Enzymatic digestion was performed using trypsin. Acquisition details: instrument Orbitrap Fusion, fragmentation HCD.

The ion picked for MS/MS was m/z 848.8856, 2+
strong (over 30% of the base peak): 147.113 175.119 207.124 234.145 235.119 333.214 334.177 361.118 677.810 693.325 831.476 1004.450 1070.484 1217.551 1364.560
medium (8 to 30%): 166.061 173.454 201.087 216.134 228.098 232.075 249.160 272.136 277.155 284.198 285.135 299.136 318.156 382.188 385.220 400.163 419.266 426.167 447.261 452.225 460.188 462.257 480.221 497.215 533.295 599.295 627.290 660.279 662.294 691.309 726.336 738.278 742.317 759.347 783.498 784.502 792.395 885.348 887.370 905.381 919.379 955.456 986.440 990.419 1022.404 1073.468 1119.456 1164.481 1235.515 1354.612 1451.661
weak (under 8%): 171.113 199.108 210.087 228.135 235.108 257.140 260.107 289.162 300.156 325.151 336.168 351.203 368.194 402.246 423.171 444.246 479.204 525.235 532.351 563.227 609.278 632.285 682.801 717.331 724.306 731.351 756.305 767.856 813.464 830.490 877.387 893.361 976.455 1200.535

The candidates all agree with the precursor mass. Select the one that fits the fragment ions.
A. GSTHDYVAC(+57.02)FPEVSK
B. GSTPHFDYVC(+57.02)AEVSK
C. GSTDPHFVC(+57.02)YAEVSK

Choice B, GSTPHFDYVC(+57.02)AEVSK.

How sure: 99%
Ions assigned: 147.113 is y1 | 171.113 is TP-CO internal | 199.108 is TP internal | 201.087 is AE internal | 207.124 is PH-CO internal | 216.134 is y2-H2O | 228.098 is b3-H2O | 232.075 is C(+57.02)A internal | 234.145 is y2 | 235.119 is PH internal | 257.140 is HF-CO internal | 260.107 is VC(+57.02) internal | 285.135 is HF internal | 300.156 is AEV internal | 318.156 is TPH-H2O internal | 325.151 is b4-H2O | 333.214 is y3 | 336.168 is TPH internal | 361.118 is C(+57.02)AE internal | 382.188 is PHF internal | 400.163 is HFD internal | 423.171 is YVC(+57.02) internal | 426.167 is FDY internal | 444.246 is y4-H2O | 452.225 is a5 | 460.188 is VC(+57.02)AE internal | 462.257 is y4 | 480.221 is b5 | 497.215 is PHFD internal | 525.235 is FDYV internal | 533.295 is y5 | 563.227 is HFDY internal | 599.295 is a6 | 609.278 is y10++ | 627.290 is b6 | 660.279 is PHFDY internal | 677.810 is y11++ | 693.325 is y6 | 717.331 is y12-H2O++ | 724.306 is b7-H2O | 726.336 is y12++ | 742.317 is b7 | 759.347 is PHFDYV internal | 767.856 is y13-H2O++ | 792.395 is y7 | 877.387 is a8 | 887.370 is b8-H2O | 905.381 is b8 | 955.456 is y8 | 976.455 is a9 | 986.440 is b9-H2O | 1004.450 is b9 | 1070.484 is y9 | 1164.481 is b10 | 1200.535 is y10-NH3 | 1217.551 is y10 | 1235.515 is b11 | 1354.612 is y11 | 1364.560 is b12 | 1451.661 is y12